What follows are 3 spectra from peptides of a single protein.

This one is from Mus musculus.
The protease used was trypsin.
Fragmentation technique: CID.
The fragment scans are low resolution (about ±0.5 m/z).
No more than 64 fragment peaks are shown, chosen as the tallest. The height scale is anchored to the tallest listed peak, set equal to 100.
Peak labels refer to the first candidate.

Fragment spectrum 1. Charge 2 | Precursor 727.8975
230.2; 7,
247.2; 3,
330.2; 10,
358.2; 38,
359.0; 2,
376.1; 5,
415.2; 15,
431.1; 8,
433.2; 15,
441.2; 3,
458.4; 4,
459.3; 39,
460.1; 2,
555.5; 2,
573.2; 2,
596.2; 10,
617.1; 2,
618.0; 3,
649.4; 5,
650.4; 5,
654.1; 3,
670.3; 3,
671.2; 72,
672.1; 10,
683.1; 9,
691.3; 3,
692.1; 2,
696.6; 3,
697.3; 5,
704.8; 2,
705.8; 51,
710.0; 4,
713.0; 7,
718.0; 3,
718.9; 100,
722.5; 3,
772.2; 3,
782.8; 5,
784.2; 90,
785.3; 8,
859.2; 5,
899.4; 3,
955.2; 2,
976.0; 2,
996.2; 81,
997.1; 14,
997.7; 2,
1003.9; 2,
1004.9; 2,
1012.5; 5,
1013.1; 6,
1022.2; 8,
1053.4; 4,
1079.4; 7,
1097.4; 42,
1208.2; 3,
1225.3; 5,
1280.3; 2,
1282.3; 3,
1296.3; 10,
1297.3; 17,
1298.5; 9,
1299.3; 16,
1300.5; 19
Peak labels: 718.9 precursor-H2O^2, 784.2 y5, 996.2 y7, 671.2 b4, 1097.4 y8, 459.3 b2, 358.2 b1 or y1-H2O, 415.2 y2-H2O, 433.2 y2, 997.1 y7 M+1, 596.2 y3, 330.2 a1, 672.1 b4 M+1, 683.1 y4, 431.1 a2, 1022.2 b7, 785.3 y5 M+1, 376.1 y1, 859.2 b6, 899.4 y6, 654.1 b4-NH3, 772.2 b5, 441.2 b2-H2O, 460.1 b2 M+1
Peptide matches:
1) [TMT6plex]-QTPDTSYGK[TMT6plex], probability 0.99

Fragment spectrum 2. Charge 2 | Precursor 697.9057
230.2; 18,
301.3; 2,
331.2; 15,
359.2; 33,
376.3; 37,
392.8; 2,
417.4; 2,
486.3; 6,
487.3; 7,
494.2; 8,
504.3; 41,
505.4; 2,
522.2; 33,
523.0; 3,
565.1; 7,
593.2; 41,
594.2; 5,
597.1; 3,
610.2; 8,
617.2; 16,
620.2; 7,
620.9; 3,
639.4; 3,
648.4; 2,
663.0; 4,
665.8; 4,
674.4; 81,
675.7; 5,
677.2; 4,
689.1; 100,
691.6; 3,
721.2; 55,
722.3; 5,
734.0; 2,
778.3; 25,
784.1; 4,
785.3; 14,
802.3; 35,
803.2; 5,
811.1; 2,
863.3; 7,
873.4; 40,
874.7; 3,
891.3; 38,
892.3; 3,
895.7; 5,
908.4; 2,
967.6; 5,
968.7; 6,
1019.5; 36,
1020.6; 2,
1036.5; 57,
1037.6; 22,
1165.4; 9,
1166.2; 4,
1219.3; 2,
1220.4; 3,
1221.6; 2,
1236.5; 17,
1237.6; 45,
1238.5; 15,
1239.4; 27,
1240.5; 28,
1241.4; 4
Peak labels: 689.1 precursor-H2O^2, 674.4 y4, 1036.5 y7, 721.2 b4, 593.2 b3, 504.3 y2, 873.4 y6, 891.3 b6, 376.3 y1, 1019.5 b7, 802.3 y5, 359.2 b1, 522.2 b2, 778.3 b5, 1037.6 y7 M+1, 617.2 y3, 331.2 a1, 785.3 y5-NH3, 494.2 a2, 565.1 a3, 487.3 y2-NH3, 486.3 y2-H2O, 722.3 b4 M+1, 803.2 y5 M+1, 594.2 b3 M+1, 892.3 b6 M+1, 523.0 b2 M+1, 505.4 y2 M+1, 1020.6 b7 M+1
Peptide matches:
1) [TMT6plex]-EYAQGIQK[TMT6plex], probability 0.99

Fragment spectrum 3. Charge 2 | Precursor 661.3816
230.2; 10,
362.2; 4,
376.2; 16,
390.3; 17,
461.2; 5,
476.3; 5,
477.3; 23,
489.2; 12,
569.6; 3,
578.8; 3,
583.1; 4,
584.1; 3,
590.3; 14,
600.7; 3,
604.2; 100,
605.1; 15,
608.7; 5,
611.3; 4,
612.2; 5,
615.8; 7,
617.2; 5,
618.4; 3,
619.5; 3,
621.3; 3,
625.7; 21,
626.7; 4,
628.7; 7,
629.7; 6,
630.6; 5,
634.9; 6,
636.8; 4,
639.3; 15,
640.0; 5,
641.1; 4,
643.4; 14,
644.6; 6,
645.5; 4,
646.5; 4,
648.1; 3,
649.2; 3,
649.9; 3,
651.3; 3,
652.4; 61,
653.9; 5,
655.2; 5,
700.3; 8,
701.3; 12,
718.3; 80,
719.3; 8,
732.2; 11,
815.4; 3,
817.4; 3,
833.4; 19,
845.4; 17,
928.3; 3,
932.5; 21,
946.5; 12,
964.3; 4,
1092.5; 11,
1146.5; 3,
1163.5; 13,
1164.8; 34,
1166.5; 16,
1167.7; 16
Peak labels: 604.2 b3, 718.3 y4, 652.4 precursor-H2O^2, 477.3 y2, 932.5 y6, 833.4 y5, 845.4 b5, 390.3 b1, 376.2 y1, 605.1 b3 M+1, 590.3 y3, 946.5 b6, 489.2 b2, 732.2 b4, 719.3 y4 M+1, 461.2 a2, 362.2 a1, 815.4 y5-H2O, 817.4 a5
Peptide matches:
1) [TMT6plex]-C[Carbamidomethyl]VDQLTK[TMT6plex], probability 0.99

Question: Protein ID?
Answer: F-BAR and double SH3 domains protein 2 (Fchsd2, Q3USJ8).

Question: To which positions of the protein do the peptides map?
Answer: EYAQGIQK (52-59), CVDQLTK (130-136), QTPDTSYGK (702-710).

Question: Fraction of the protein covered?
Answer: They account for 24 of the protein's 740 residues (3%).